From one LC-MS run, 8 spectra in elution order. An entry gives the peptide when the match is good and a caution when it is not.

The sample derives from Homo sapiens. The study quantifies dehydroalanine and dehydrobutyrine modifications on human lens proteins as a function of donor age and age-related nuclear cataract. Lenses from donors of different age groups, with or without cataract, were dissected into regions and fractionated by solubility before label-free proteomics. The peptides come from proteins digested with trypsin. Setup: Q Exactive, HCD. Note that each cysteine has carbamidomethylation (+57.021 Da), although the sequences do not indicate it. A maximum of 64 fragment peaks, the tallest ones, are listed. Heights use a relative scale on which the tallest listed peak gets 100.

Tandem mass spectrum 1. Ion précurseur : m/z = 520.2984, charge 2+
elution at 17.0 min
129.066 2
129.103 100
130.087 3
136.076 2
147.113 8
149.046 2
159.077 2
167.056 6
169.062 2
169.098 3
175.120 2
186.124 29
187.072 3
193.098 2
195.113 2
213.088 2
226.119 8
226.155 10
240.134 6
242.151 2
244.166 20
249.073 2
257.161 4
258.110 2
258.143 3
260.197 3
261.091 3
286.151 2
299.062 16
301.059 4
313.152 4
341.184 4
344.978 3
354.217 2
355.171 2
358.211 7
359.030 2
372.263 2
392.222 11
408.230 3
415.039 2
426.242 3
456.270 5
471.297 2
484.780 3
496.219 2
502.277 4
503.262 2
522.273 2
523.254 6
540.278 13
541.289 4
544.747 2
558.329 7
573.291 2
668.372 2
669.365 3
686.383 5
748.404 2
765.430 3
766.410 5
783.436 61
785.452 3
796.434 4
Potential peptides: {"KQEEKHLK": 0.65, "anything else": 0.35}
Measured neutral mass: 1038.582 Da
Labelled peaks: y1-18 = 129.103, y1-17 = 130.087, y1 = 147.113, b2-17 = 240.134, b2 = 257.161, y2 = 260.197, a3 = 358.211, y6^2 = 392.222, y6-18 = 765.430, y6-17 = 766.410, y6 = 783.436

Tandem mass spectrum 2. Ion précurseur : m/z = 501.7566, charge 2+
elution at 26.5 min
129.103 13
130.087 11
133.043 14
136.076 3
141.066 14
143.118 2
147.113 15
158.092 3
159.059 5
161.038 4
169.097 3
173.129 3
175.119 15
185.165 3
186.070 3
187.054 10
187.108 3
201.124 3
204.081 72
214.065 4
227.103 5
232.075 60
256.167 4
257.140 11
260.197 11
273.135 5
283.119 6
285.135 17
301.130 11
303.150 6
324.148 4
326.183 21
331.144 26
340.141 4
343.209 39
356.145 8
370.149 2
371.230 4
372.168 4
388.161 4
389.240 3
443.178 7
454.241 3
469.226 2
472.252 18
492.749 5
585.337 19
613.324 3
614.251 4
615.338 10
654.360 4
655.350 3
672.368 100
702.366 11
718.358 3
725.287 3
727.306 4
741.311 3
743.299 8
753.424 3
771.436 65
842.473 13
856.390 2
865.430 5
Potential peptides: {"CAVSLEPAR": 0.99}
Mods: only the fixed ones
Cleavages seen: 7 of 8
Measured neutral mass: 1001.499 Da
Labelled peaks: a1 = 133.043, y1-17 = 158.092, internal PA = 169.097, internal SL-28 = 173.129, y1 = 175.119, internal VS = 187.108, internal SL = 201.124, a2 = 204.081, b2-18 = 214.065, internal EP = 227.103, b2 = 232.075, a3 = 303.150, y3-17 = 326.183, b3 = 331.144, y3 = 343.209, internal AVSL = 371.230, y4-18 = 454.241, y4 = 472.252, precursor-18^2 = 492.749, y5 = 585.337, y6-18 = 654.360, y6 = 672.368, y7-18 = 753.424, y7 = 771.436, y8 = 842.473

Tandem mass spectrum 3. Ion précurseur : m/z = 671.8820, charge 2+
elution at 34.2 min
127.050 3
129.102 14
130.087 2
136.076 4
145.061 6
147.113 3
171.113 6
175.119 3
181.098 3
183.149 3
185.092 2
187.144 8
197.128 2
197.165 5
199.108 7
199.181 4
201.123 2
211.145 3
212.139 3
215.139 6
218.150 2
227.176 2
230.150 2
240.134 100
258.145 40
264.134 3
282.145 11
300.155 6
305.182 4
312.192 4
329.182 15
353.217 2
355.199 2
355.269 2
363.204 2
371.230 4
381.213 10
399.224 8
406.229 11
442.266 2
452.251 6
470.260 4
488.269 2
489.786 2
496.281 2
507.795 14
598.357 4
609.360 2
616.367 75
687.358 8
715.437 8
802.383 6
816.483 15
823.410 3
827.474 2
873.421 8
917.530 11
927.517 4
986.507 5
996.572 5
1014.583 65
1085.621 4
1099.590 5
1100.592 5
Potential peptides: unassigned
Measured neutral mass: 1341.749 Da

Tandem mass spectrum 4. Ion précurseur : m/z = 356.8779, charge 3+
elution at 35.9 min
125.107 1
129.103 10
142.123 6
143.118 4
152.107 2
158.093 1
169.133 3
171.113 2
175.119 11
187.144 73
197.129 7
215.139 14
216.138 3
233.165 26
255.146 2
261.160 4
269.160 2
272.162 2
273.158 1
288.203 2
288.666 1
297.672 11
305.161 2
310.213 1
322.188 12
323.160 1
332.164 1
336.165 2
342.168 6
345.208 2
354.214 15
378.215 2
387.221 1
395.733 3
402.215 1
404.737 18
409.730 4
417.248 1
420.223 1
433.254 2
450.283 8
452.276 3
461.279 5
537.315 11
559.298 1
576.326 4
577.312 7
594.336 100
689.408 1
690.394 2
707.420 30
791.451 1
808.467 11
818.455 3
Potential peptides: {"FLTLGSKFR": 0.99}
Mods: none
Cleavages seen: 8 of 8
Measured neutral mass: 1067.612 Da
Labelled peaks: internal LG-28 = 143.118, y1-17 = 158.093, internal LG = 171.113, y1 = 175.119, internal LT-28 = 187.144, internal LT-18 = 197.129, internal LT = 215.139, a2 = 233.165, internal GSK-18 = 255.146, b2 = 261.160, y4^2 = 269.160, internal TLG = 272.162, internal GSK = 273.158, y5-18^2 = 288.666, y5^2 = 297.672, y2-17 = 305.161, y2 = 322.188, y6-18^2 = 345.208, y6^2 = 354.214, y7-18^2 = 395.733, y7^2 = 404.737, internal GSKF = 420.223, y3-17 = 433.254, y3 = 450.283, y8-18^2 = 452.276, y8^2 = 461.279, y4 = 537.315, y5-18 = 576.326, y5-17 = 577.312, y5 = 594.336, y6-18 = 689.408, y6-17 = 690.394, y6 = 707.420, y7 = 808.467

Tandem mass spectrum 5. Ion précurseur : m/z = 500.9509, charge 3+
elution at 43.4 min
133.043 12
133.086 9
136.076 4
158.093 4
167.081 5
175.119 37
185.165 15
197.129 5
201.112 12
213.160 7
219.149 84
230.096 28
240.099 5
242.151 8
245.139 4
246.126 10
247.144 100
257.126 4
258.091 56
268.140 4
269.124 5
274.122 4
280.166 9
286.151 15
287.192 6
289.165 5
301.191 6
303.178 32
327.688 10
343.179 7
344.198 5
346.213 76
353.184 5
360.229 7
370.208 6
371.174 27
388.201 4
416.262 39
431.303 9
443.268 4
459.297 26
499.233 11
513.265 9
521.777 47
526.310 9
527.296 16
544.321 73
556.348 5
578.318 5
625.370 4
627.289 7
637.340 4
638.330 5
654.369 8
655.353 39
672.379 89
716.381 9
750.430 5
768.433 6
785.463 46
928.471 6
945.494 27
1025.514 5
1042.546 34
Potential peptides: {"VFVLPCIQQIQR": 0.99}
Mods: only the fixed ones
Cleavages seen: 10 of 11
Measured neutral mass: 1499.831 Da
Labelled peaks: imm(C(cam)) = 133.043, y1-17 = 158.093, y1 = 175.119, internal VL-28 = 185.165, internal VL = 213.160, a2 = 219.149, internal PC-28 = 230.096, internal IQ = 242.151, internal CI-28 = 246.126, b2 = 247.144, internal QQ = 257.126, internal PC = 258.091, internal CI = 274.122, y2-17 = 286.151, y2 = 303.178, b3 = 346.213, internal FVL = 360.229, internal IQQ = 370.208, internal LPC = 371.174, y3 = 416.262, a4 = 431.303, b4 = 459.297, internal PCIQ = 499.233, y8-17^2 = 513.265, y8^2 = 521.777, y4-18 = 526.310, y4-17 = 527.296, y4 = 544.321, b5 = 556.348, y9^2 = 578.318, internal PCIQQ = 627.289, y5-17 = 655.353, y5 = 672.379, b6 = 716.381, y6-17 = 768.433, y6 = 785.463, y7-17 = 928.471, y7 = 945.494, y8-17 = 1025.514, y8 = 1042.546

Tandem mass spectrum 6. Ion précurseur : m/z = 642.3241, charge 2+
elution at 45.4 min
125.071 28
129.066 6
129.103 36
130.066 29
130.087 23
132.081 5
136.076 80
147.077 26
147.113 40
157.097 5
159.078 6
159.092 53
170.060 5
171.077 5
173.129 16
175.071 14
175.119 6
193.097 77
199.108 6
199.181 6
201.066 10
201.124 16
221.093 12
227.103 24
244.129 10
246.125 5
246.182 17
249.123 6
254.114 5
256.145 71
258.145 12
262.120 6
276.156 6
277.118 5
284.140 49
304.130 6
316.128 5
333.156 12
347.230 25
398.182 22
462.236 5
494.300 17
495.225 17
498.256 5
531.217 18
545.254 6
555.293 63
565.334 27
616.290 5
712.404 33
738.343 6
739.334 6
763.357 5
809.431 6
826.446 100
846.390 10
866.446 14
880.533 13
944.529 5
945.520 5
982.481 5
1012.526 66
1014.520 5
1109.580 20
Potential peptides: {"SSPWNFAFTVK": 0.99}
Mods: none
Cleavages seen: 9 of 10
Measured neutral mass: 1282.634 Da
Labelled peaks: y1-18 = 129.103, y1-17 = 130.087, a2 = 147.077, y1 = 147.113, imm(W) = 159.092, internal TV-28 = 173.129, b2 = 175.071, internal TV = 201.124, a3 = 244.129, y2 = 246.182, internal FT = 249.123, b3-18 = 254.114, internal PW-28 = 256.145, internal NF = 262.120, internal PW = 284.140, internal NFA = 333.156, y3 = 347.230, internal PWN = 398.182, y4 = 494.300, y8-17^2 = 498.256, internal PWNF = 545.254, y9^2 = 555.293, y5 = 565.334, internal PWNFA = 616.290, y6 = 712.404, internal PWNFAF = 763.357, y7 = 826.446, y8 = 1012.526, y9 = 1109.580

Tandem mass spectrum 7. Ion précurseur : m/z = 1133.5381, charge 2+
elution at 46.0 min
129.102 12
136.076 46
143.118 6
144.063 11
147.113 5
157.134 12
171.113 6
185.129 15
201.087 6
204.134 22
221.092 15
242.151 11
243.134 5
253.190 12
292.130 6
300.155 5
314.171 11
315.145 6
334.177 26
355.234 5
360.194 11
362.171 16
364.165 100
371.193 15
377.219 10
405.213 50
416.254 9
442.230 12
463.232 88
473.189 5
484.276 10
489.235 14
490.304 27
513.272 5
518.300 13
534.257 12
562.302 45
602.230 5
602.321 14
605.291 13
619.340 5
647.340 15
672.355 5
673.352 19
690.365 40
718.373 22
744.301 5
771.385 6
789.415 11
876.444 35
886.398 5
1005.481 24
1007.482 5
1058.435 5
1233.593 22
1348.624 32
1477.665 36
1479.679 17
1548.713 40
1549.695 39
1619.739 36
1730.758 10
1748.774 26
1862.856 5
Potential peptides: {"ALYGLEAAEDVEEWQVVCGK": 0.99}
Mods: only the fixed ones
Cleavages seen: 16 of 19
Measured neutral mass: 2265.062 Da
Labelled peaks: y1-18 = 129.102, imm(Y) = 136.076, internal GL-28 = 143.118, y1 = 147.113, a2 = 157.134, internal GL = 171.113, b2 = 185.129, internal EA = 201.087, y2 = 204.134, internal YG = 221.092, internal LE = 243.134, internal GLE = 300.155, internal LEA = 314.171, internal WQ = 315.145, internal LYG = 334.177, y3 = 364.165, internal GLEA = 371.193, a4 = 377.219, b4 = 405.213, y4 = 463.232, internal EDVE = 473.189, a5 = 490.304, b5 = 518.300, y5 = 562.302, b6 = 647.340, y6 = 690.365, b7 = 718.373, b8 = 789.415, y7 = 876.444, y8 = 1005.481, y10 = 1233.593, y11 = 1348.624, y12 = 1477.665, y13 = 1548.713, y14 = 1619.739, y15-18 = 1730.758, y15 = 1748.774

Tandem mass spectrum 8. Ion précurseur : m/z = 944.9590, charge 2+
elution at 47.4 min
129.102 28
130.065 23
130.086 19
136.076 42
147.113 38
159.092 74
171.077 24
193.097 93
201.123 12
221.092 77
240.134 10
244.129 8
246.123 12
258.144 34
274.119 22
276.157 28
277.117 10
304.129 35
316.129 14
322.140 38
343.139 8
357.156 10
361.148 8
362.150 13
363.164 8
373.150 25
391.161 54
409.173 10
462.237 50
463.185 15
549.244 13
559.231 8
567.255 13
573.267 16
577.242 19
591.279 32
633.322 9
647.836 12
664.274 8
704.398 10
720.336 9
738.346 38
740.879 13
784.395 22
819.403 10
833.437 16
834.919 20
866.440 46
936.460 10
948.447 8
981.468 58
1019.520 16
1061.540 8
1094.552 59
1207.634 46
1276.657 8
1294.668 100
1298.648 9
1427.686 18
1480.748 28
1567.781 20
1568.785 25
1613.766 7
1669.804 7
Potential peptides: {"GYTSWSLLDKFEWEK": 0.99}
Mods: none
Cleavages seen: 13 of 14
Measured neutral mass: 1887.903 Da
Labelled peaks: y1-18 = 129.102, y1-17 = 130.086, imm(Y) = 136.076, y1 = 147.113, imm(W) = 159.092, a2 = 193.097, internal SL = 201.123, b2 = 221.092, internal DK = 244.129, internal SW-28 = 246.123, y2-18 = 258.144, internal SW = 274.119, y2 = 276.157, internal FE = 277.117, b3-18 = 304.129, internal EW = 316.129, b3 = 322.140, internal SWS-18 = 343.139, internal SWS = 361.148, b4-18 = 391.161, b4 = 409.173, y3 = 462.237, y4-18 = 573.267, b5-18 = 577.242, y4 = 591.279, y10^2 = 647.836, b6-18 = 664.274, y5-18 = 720.336, y5 = 738.346, y11^2 = 740.879, y12^2 = 784.395, y13^2 = 834.919, y6 = 866.440, y7 = 981.468, y8 = 1094.552, y9 = 1207.634, y10-18 = 1276.657, y10 = 1294.668, b11 = 1298.648, b12 = 1427.686, y11 = 1480.748, y12 = 1567.781, y12 iso1 = 1568.785, b13 = 1613.766